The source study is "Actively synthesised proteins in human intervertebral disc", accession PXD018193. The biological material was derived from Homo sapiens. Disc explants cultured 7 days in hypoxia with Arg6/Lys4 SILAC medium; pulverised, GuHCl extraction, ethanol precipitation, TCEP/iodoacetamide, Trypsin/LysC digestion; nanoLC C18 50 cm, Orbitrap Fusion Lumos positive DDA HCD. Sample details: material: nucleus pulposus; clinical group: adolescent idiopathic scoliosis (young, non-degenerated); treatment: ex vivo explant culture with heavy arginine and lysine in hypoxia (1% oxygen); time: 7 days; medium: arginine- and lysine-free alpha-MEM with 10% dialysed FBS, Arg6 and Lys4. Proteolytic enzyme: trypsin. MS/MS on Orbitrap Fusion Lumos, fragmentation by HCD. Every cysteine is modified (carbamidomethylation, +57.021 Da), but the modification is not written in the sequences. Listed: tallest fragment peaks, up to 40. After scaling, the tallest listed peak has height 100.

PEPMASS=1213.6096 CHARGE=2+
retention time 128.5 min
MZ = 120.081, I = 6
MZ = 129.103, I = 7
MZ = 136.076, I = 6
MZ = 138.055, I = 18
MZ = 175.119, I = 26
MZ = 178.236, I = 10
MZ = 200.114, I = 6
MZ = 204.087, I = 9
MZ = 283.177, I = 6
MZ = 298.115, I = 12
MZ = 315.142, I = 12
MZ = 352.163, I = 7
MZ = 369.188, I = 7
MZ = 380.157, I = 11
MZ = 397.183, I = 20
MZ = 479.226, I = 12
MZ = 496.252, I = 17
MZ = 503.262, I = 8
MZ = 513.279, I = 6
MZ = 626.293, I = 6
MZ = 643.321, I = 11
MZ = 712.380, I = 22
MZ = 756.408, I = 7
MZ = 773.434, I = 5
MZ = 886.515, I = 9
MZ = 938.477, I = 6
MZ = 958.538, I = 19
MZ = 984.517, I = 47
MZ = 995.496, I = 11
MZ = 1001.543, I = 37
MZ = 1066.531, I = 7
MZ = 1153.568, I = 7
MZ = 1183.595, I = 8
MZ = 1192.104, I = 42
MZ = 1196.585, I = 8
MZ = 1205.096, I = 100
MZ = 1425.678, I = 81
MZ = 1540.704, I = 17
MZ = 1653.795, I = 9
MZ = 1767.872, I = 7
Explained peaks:
120.081: immonium F
136.076: immonium Y
175.119: y1
200.114: b1
298.115: b2-NH3
315.142: b2
397.183: b3-NH3
496.252: b4-NH3
513.279: b4
643.321: b5-NH3
712.380: y5
756.408: b6-NH3
773.434: b6
886.515: b7
938.477: y7
984.517: b8-NH3
995.496: y8
1001.543: b8
1066.531: y9
1153.568: y10
1205.096: prec-NH3 2+
1425.678: y13
1540.704: y14
1653.795: y15
Match: (+43.01)-RDVVFLIDGSQSAGPEFQYVR (0.90)
Modifications: carbamylation on the N-terminus
Elemental formula: C108H164N30O34
Precursor mass error: +0.8 ppm
Intensity explained: 73%
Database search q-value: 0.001
From protein: Collagen alpha-3(VI) chain (COL6A3, P12111)
Protein positions: 1232-1252
Order taken from the database: F5-L6, G9-Q11, P15-E16, F17-V20